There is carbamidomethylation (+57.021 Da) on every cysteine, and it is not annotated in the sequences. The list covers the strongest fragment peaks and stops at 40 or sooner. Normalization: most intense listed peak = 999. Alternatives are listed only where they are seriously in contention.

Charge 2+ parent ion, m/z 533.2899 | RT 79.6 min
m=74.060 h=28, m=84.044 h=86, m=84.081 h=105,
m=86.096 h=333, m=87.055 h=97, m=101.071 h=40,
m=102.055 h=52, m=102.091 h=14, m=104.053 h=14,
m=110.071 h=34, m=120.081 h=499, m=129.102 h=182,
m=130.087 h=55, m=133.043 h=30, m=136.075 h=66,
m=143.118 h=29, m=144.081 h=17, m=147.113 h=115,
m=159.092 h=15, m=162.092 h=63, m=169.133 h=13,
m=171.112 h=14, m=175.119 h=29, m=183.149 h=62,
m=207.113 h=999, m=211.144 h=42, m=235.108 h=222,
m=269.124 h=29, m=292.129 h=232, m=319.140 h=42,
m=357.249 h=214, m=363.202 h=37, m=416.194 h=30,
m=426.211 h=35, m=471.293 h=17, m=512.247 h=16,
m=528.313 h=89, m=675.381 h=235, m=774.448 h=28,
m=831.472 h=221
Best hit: SFGVFGNPIK
How sure: confident
Calculated monoisotopic mass: 1064.5655 Da
Bonds covered: 7 of 9
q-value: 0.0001
Precursor neutral mass: 1064.565 Da
Stretches of unproven order: S1-F2, P8-I9
Identified fragments: 147.113 y1+, 357.249 y3+, 471.293 y4+, 528.313 y5+, 675.381 y6+, 774.448 y7+, 831.472 y8+, 235.108 b2+, 292.129 b3+, 129.102 y1-H2O+, 130.087 y1-NH3+, 207.113 a2+, 183.149 internal PI-CO, 211.144 internal PI, 269.124 internal GNP, 319.140 internal FGN, 416.194 internal FGNP, 84.081 imm. K-NH3, 86.096 imm. L/I, 87.055 imm. N, 120.081 imm. F

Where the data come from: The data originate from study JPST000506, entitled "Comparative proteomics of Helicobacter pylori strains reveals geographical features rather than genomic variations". The proteins had been digested by trypsin.